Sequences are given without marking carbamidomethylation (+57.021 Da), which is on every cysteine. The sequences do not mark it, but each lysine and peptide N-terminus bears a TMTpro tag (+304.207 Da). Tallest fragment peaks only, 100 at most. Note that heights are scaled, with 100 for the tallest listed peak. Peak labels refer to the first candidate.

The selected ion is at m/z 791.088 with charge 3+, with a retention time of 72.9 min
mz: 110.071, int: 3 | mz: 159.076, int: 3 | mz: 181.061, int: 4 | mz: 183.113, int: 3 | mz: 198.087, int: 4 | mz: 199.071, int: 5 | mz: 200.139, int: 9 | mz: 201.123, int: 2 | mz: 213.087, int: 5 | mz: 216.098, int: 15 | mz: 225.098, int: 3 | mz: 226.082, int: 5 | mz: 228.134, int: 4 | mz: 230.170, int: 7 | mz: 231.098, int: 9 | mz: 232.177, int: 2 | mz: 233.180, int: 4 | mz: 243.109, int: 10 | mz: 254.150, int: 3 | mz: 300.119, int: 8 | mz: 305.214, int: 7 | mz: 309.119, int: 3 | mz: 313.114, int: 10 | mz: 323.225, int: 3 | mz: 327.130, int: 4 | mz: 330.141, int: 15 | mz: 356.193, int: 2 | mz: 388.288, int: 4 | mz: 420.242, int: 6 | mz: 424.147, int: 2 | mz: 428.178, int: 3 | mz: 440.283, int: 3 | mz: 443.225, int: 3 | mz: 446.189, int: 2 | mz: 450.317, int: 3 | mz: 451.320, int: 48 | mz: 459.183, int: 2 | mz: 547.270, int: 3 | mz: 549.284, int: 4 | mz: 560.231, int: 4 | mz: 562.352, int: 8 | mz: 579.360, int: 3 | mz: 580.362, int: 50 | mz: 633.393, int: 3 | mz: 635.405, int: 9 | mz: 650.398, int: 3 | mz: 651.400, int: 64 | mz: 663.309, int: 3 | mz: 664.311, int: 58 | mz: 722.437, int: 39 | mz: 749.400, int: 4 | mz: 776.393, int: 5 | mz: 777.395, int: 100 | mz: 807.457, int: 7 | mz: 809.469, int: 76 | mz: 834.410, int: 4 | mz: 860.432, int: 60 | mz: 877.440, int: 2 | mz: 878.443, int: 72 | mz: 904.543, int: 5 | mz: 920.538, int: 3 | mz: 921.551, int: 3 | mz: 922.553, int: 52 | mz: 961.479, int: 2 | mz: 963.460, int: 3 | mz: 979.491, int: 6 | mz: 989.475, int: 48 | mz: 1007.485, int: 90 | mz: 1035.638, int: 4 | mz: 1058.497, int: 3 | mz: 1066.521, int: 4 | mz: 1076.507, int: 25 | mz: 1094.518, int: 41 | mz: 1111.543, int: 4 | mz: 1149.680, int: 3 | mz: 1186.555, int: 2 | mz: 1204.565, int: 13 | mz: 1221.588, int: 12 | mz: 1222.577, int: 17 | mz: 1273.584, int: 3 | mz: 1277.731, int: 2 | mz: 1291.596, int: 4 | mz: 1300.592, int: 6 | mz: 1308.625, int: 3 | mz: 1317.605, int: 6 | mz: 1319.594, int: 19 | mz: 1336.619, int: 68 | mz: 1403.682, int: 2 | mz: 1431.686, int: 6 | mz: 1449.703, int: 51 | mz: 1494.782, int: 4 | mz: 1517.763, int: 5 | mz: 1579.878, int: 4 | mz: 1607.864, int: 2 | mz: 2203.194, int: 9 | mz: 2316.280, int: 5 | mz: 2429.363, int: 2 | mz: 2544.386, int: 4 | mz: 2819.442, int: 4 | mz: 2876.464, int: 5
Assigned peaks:
- y1 +K, 451.320
- y2 +E, 580.362
- y3 +A, 651.400
- y4 +A, 722.437
- y5 +S, 809.469
- y6 +L, 922.553
- y7 +I, 1035.638
- y8 +N, 1149.680
- y9 +Q, 1277.731
- b1 +D, 420.242
- b2 +E, 549.284
- b3 +D, 664.311
- b4 +I, 777.395
- b5 +T, 878.443
- b6 +E, 1007.485
- b7 +S, 1094.518
- b8 +Q, 1222.577
- b9 +N, 1336.619
- b10 +I, 1449.703
- y2-H2O, 562.352
- y3-H2O, 633.393
- y6-H2O, 904.543
- b5-H2O, 860.432
- b6-H2O, 989.475
- b7-H2O, 1076.507
- b8-H2O, 1204.565
- b9-NH3, 1319.594
- b10-H2O, 1431.686
- a4, 749.400
- a6, 979.491
- a7, 1066.521
- a9, 1308.625
- int(SA), 159.076
- int(LS-H2O), 183.113
- int(SQ-H2O), 198.087
- int(NI-CO), 200.139
- int(LS), 201.123
- int(TE-H2O), 213.087
- int(SQ), 216.098
- int(NI), 228.134
- int(TE), 231.098
- int(QN), 243.109
- int(SQN), 330.141
- int(QNI), 356.193
- int(SQNI), 443.225
- int(TESQ), 446.189
- int(ESQN), 459.183
- cleaved tag, 305.214
Best hit: DEDITESQNILSAAEK
P(correct): 0.99
Other contenders: nothing close
Modified residues: only the fixed ones
Formula: C88[13C]14H169N21[15N]4O38
Calculated monoisotopic mass: 2370.2411 Da
Explained intensity: 84%
Source protein: Glutathione S-transferase kappa 1 (Gstk1, P24473)
Neutral mass: 2370.242 Da

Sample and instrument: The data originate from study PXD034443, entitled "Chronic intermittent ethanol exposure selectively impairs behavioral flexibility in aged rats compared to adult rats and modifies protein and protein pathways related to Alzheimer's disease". The sample material stems from Rattus norvegicus. The sample: material: hippocampus; time: aged (70 weeks old at start); tmt mix: ethanol gavage and water gavage rats; fraction: 12. The proteins were cleaved with trypsin. The spectra were recorded on Q Exactive HF.